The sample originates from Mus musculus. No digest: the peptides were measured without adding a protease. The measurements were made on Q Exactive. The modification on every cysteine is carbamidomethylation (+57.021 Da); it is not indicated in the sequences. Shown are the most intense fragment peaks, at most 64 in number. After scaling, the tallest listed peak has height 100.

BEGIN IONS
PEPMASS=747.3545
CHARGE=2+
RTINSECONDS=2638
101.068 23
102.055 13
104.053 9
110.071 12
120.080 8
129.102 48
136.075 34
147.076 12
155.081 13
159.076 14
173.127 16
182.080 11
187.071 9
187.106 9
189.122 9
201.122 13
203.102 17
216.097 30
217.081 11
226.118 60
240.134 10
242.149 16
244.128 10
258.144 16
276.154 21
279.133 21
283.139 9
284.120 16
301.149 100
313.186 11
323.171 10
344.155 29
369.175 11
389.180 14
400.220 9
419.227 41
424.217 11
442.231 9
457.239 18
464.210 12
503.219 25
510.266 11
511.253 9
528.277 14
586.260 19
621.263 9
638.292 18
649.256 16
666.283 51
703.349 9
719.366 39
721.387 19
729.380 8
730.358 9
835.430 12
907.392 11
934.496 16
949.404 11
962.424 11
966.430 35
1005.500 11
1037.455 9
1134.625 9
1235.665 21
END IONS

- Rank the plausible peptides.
  SQQLAPQYNYPQG
Confidence: 99%

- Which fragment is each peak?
  - y(3), 301.149
- y(4), 464.210
- y(8), 966.430
- y(9), 1037.455
- b(2), 216.097
- b(3), 344.155
- b(4), 457.239
- b(5), 528.277
- y(2)-NH3, 187.071
- y(3)-H2O, 283.139
- y(3)-NH3, 284.120
- y(8)-NH3, 949.404
- b(5)-H2O, 510.266
- b(5)-NH3, 511.253
- int(QLA), 313.186
- int(PQY), 389.180
- int(PQYN), 503.219
- int(PQYNY), 666.283
- immonium Y, 136.075

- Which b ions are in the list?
  b2, b3, b4 and b5.

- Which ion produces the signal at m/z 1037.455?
  The peak at m/z 1037.455 is y(9): the last 9 residues (APQYNYPQG), charge 1+.